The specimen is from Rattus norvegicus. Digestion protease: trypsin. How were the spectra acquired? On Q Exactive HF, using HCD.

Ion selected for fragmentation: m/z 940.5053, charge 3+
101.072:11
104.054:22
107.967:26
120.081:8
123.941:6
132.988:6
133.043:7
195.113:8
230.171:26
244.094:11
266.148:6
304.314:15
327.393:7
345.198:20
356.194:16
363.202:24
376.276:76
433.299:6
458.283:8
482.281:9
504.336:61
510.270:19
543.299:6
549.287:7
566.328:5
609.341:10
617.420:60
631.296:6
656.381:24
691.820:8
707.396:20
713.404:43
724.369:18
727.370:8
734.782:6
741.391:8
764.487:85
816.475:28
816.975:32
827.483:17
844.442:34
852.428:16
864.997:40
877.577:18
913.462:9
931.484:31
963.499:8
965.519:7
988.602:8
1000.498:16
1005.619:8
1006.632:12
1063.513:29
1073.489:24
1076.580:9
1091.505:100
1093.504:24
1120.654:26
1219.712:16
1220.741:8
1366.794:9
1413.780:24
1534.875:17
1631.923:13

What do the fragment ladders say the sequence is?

The precursor sits at m/z 940.5053 with charge 3+, so the neutral mass is 2818.494 Da.

y ladder from the C-terminus, baseline water + proton = 19.018:
y1 376.276: +357.258 = K(+229.16)
y2 504.336: +128.060 = Q
y3 617.420: +113.084 = L/I
y4 764.487: +147.067 = F
y5 877.577: +113.090 = L/I
y6 1005.619: +128.042 = Q
y7 1120.654: +115.035 = D
y8 1219.712: +99.058 = V
y9 1366.794: +147.082 = F
y11 1534.875: +168.081 = maybe A + P; order not shown
y12 1631.923: +97.048 = P
Remainder from the last y ion to MH+: 1187.58 = an unresolved gap

b series read N-terminus first; origin at a proton (1.007):
b1 345.198: +344.191 = D with the terminal +229.16
b3 543.299: +198.101 = maybe P + T; order not shown
b4 656.381: +113.082 = L/I
b5 713.404: +57.023 = G
b6 844.442: +131.038 = M
b7 931.484: +87.042 = S
b8 1091.505: +160.021 = C(+57.02)

Joining the ladders at b 1091.505 and y 1631.923: 97.08 = P

The steps fix [TMT6plex]-D<gap 198.101>LGMSC[Carbamidomethyl]PP<gap 168.081>FVDQLFLQK[TMT6plex], where a mass stands for residues that they leave open. L = Leu or Ile.

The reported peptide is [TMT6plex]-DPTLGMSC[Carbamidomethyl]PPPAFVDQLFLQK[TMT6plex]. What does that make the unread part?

198.101 = PT (calculated 198.100)
168.081 = PA (calculated 168.090)
Peptide mass: 2818.480 Da (calculated).

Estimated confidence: 99%
Identified fragments:
- y1, 376.276
- y2, 504.336
- y3, 617.420
- y4, 764.487
- y5, 877.577
- y6, 1005.619
- y7, 1120.654
- y8, 1219.712
- y9, 1366.794
- y11, 1534.875
- y12, 1631.923
- y12^2, 816.475
- y13^2, 864.997
- b1, 345.198
- b3, 543.299
- b4, 656.381
- b5, 713.404
- b6, 844.442
- b7, 931.484
- b8, 1091.505
- y6-NH3, 988.602
- b7-H2O, 913.462
- b8-H2O, 1073.489
- a8, 1063.513
- int(PP), 195.113
- int(DQ), 244.094
- int(PPA), 266.148
- int(PPPA), 363.202
- int(PPPAF), 510.270
- int(PPPAFV), 609.341
- Imm-Q, 101.072
- Imm-M, 104.054
- Imm-F, 120.081
- Imm-C(cam), 133.043
- intact tag, 230.171
- y12^2 13C, 816.975